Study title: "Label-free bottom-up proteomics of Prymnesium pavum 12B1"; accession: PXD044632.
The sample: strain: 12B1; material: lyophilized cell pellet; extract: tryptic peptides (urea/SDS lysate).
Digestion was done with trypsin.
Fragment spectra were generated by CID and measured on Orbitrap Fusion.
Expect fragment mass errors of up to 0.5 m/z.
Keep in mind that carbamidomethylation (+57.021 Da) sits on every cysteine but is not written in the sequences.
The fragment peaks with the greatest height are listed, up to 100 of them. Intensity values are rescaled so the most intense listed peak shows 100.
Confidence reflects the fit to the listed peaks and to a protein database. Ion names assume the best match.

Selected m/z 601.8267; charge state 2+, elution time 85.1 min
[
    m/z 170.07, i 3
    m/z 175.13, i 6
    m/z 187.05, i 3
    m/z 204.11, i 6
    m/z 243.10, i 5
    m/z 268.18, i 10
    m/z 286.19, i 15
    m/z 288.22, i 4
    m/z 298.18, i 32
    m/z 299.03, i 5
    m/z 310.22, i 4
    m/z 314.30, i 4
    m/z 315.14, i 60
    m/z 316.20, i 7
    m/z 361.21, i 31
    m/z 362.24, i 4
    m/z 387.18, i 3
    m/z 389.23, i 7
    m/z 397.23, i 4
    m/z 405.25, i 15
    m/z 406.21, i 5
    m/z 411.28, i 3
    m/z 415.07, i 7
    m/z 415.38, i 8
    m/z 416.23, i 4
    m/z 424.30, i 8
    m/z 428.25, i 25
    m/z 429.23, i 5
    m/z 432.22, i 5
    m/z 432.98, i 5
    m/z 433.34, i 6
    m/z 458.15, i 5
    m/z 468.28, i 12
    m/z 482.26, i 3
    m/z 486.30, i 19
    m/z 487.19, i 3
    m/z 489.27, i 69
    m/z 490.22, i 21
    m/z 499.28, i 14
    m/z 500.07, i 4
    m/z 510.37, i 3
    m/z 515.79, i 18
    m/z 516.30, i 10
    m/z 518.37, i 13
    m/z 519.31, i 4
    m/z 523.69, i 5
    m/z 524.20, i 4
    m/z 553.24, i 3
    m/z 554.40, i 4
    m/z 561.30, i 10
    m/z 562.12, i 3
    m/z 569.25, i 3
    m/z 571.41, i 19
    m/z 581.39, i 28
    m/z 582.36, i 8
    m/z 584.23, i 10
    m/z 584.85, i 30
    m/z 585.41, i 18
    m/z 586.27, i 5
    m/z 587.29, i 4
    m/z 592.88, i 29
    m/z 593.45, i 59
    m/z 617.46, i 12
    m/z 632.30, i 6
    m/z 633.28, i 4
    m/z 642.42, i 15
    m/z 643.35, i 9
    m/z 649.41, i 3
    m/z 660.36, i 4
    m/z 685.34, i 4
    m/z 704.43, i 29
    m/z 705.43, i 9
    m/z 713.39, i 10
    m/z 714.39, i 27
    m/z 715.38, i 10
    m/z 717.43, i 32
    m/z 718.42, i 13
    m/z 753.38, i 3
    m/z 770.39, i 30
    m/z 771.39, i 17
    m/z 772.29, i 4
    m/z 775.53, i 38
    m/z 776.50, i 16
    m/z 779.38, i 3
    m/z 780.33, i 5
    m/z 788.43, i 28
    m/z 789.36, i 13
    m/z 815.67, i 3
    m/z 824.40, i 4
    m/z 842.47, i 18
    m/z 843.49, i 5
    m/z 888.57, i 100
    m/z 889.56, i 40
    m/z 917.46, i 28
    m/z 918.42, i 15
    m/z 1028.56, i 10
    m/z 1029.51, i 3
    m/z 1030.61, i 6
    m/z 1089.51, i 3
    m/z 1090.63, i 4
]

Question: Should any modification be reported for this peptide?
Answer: No reportable modification.

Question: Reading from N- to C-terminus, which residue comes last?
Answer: R (arginine).

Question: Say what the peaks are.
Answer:
175.13,y1+
288.22,y2+
298.18,b2-NH3+
315.14,b2+
389.23,y3+
411.28,b3-NH3+
428.25,b3+
429.23,b3+ M+1
482.26,b4-NH3+
499.28,b4+
518.37,y4+
519.31,y4+ M+1
569.25,b5-NH3+
592.88,precursor-H2O++
617.46,y5+
685.34,b6+
704.43,y6+
705.43,y6+ M+1
775.53,y7+
776.50,y7+ M+1
888.57,y8+
889.56,y8+ M+1
1028.56,b9+
1029.51,b9+ M+1

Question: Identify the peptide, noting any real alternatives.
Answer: WQLASVETIR (confident, 99%)